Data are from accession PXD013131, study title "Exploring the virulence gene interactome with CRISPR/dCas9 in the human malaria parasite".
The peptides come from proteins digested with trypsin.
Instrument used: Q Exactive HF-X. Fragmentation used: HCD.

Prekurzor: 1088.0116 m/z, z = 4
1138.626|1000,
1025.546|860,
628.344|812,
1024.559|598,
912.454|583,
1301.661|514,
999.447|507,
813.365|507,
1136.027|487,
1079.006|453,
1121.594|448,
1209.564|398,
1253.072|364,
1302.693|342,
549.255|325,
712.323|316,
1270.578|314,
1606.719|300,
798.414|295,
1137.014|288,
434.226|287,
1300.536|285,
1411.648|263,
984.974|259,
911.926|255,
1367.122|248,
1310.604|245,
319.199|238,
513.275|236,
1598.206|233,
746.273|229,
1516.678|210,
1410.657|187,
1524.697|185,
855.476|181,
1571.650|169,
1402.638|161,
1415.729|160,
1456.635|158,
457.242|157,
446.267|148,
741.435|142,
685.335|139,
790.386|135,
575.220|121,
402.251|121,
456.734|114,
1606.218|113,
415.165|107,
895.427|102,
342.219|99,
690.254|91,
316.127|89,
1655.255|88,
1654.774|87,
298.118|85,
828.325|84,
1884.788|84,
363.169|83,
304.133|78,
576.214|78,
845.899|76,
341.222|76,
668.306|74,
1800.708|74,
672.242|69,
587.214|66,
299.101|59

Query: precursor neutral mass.
Mass (neutral) 4348.017 Da, computed as (m/z − 1.00728) × 4.

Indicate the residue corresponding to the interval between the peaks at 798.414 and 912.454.
gap=114.040; residue=asparagine (N); residue mass=114.043

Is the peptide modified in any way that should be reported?
Modifications to report: none.

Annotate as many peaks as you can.
int(NNS-18): 298.12
int(NNS): 316.13
int(LNL): 341.22
b3: 342.22
int(TFN): 363.17
y3: 402.25
b8^2: 456.73
b4: 457.24
b9^2: 513.28
y5: 628.34
b6-17: 668.31
b6: 685.34
y6: 741.44
y13^2: 790.39
b7: 798.41
y14-17^2: 845.90
y7: 855.48
b8-17: 895.43
b8: 912.45
y16^2: 984.97
b9: 1025.55
y18^2: 1079.01
b10-17: 1121.59
y19^2: 1136.03
b10: 1138.63
y20^2: 1209.56
y21^2: 1253.07
y23^2: 1367.12
y24^2: 1410.66
b12: 1415.73
y26^2: 1524.70
y27^2: 1606.22
y27^2 iso1: 1606.72

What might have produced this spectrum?
KNVDNNLNLLYNNSNNSFNSTFNQNQTDHENLPEQVR (secure)

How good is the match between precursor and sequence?
Compared with the calculated m/z (1088.0105), the error amounts to +1.0 ppm.

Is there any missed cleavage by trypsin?
The peptide has 1, after K1.